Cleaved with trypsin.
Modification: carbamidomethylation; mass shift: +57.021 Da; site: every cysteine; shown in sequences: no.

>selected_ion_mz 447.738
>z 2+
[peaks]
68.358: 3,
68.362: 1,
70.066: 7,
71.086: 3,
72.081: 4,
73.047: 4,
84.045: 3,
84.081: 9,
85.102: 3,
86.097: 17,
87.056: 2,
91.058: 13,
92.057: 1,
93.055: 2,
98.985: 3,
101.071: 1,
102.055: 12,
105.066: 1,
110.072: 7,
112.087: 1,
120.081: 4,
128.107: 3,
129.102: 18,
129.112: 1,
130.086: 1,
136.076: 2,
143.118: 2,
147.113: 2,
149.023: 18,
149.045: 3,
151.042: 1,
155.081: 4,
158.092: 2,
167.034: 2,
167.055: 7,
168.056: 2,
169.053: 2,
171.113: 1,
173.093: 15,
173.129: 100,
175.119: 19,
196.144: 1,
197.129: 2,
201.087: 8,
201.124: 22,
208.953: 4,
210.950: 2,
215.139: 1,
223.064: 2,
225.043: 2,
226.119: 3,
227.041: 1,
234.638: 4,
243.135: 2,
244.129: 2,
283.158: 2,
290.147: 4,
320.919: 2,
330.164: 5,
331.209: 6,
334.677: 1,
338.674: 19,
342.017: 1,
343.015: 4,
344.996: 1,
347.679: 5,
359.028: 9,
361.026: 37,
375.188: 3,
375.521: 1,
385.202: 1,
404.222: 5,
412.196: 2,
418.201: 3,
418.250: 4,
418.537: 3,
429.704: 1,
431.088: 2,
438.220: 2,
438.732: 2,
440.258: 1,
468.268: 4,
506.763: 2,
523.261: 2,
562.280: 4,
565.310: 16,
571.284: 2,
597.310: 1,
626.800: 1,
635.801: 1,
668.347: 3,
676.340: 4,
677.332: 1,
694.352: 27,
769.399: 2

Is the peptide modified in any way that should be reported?
No modification to report.

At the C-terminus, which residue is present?
R (arginine).

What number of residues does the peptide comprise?
Its length is 7 residues.

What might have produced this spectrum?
{"SIEFKDR": 0.85}

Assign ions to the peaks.
a2 at 173.129; y5 at 694.352; b2 at 201.124; y5-H2O^2 at 338.674; y1 at 175.119; imm L/I at 86.097; y4 at 565.310; imm E at 102.055; imm K-NH3 at 84.081; y6^2 at 404.222; b3 at 330.164; y5^2 at 347.679; imm F at 120.081; y5-H2O at 676.340; y2 at 290.147; imm E-H2O at 84.045; internal-KD at 244.129; y1-NH3 at 158.092; internal-IE at 243.135; precursor-H2O^2 at 438.732; y4^2 at 283.158; imm R-NH3 at 112.087; y5-NH3 at 677.332; internal-IE-CO at 215.139; imm R at 129.112

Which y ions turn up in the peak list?
y1, y2, y4, y5 and y6.

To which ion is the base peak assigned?
The signal at m/z 173.129 corresponds to a2, namely the first 2 residues (SI), charge 1+, minus CO.

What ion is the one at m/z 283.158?
m/z 283.158 is y4^2: the last 4 residues (FKDR), charge 2+.

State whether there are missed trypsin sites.
1 skipped, after K5.